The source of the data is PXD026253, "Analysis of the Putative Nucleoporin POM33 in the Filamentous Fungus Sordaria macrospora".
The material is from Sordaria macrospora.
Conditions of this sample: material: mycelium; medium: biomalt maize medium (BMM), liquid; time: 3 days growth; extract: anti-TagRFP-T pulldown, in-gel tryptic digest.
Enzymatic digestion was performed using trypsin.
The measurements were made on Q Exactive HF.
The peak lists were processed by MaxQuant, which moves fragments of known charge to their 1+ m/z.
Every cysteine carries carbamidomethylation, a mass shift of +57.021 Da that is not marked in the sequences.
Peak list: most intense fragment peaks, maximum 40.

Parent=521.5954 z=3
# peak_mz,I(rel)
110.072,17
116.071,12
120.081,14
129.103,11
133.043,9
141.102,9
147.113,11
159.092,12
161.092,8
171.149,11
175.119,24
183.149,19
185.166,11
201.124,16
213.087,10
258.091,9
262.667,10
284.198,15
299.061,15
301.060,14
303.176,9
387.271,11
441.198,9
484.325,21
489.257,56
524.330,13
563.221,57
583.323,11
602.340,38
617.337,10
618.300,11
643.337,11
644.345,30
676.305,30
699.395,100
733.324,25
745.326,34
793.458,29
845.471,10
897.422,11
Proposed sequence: (-17.03)-QAQHDLSTPLWQR (confidence 0.99)
PTMs: cyclisation to pyroglutamate on the N-terminus
Formula: C69H103N21O21
Precursor error: +0.4 ppm
Cleavages seen: 7 of 12
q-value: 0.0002
Order not shown by the fragments: Q1-D5, S7-T8
Identified fragments:
m/z 110.072: imm H
m/z 159.092: imm W
m/z 175.119: y1
m/z 201.124: LS internal
m/z 303.176: y2
m/z 489.257: y3
m/z 563.221: b5
m/z 602.340: y4
m/z 676.305: b6
m/z 699.395: y5
m/z 745.326: b7-H2O